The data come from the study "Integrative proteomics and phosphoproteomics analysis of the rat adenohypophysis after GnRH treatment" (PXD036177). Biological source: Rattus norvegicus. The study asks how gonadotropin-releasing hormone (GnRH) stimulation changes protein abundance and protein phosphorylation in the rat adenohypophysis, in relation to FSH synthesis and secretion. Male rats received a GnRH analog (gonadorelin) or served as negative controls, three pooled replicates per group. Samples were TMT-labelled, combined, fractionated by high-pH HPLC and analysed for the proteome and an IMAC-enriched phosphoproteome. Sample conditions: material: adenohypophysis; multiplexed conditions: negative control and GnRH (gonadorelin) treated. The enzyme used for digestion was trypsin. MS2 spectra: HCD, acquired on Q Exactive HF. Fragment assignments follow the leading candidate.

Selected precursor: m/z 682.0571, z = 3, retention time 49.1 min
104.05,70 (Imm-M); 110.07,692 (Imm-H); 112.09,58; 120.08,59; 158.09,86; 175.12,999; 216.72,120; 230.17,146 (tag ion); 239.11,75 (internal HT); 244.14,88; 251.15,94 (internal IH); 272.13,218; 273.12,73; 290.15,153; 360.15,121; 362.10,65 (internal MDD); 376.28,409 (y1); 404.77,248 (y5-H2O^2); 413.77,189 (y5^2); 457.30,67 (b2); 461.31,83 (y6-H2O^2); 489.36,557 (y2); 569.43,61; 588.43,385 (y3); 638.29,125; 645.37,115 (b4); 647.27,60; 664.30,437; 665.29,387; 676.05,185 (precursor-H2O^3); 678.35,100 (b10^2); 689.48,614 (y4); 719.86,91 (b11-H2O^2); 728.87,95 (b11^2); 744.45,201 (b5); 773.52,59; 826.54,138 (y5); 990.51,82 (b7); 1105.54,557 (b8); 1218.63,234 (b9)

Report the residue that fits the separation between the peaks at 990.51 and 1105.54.
The residue mass of aspartate (D) is 115.03, which matches the gap of 115.03.

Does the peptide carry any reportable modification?
Yes, record a TMT 6/10/11-plex tag on the N-terminus and a TMT 6/10/11-plex tag on K14.

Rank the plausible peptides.
[TMT6plex]-NLSTVMDDIHTVLK[TMT6plex]
Estimated confidence: 99%